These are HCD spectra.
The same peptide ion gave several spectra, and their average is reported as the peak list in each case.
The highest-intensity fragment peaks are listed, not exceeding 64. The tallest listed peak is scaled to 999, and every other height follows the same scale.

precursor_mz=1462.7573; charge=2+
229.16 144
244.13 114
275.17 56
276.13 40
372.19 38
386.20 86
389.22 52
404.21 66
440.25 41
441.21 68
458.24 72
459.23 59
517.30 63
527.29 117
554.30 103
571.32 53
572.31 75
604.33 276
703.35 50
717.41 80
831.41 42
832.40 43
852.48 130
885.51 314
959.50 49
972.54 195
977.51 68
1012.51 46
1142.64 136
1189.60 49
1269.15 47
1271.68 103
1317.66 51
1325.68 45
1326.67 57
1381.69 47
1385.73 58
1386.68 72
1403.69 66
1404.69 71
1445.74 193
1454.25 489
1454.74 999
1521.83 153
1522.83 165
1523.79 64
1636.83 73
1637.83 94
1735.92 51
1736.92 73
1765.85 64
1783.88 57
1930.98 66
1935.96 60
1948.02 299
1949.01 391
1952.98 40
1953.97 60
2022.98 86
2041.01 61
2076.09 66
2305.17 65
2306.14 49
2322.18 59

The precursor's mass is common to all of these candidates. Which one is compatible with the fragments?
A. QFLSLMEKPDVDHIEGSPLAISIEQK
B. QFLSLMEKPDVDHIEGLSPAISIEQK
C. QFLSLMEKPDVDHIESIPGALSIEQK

The peptide is QFLSLMEKPDVDHIEGLSPAISIEQK (B). Matched fragment ions of the b and y series: 19 for A, 21 for B and 18 for C.

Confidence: very high
Fragment ions: 275.17 is y2+; 276.13 is b2+; 372.19 is b3-NH3+; 386.20 is y3-H2O+; 389.22 is b3+; 404.21 is y3+; 440.25 is KPDV internal; 458.24 is b4-H2O+; 459.23 is b4-NH3+; 517.30 is y4+; 571.32 is b5-H2O+; 572.31 is b5-NH3+; 604.33 is y5+; 703.35 is b6-NH3+; 717.41 is y6+; 831.41 is b7-H2O+; 832.40 is b7-NH3+; 885.51 is y8+; 959.50 is b8-H2O+; 972.54 is y9+; 977.51 is b8+; 1142.64 is y11+; 1189.60 is b10+; 1271.68 is y12+; 1325.68 is b24++; 1386.68 is b12-NH3+; 1403.69 is b12+; 1404.69 is b12+ M+1; 1454.25 is prec-NH3++; 1454.74 is prec-NH3++ M+1; 1521.83 is y14+; 1522.83 is y14+ M+1; 1636.83 is y15+; 1637.83 is y15+ M+1; 1735.92 is y16+; 1736.92 is y16+ M+1; 1765.85 is b15-NH3+; 1930.98 is y18-NH3+; 1935.96 is b17-NH3+; 1948.02 is y18+; 1949.01 is y18+ M+1; 1952.98 is b17+; 1953.97 is b17+ M+1; 2022.98 is b18-NH3+; 2076.09 is y19+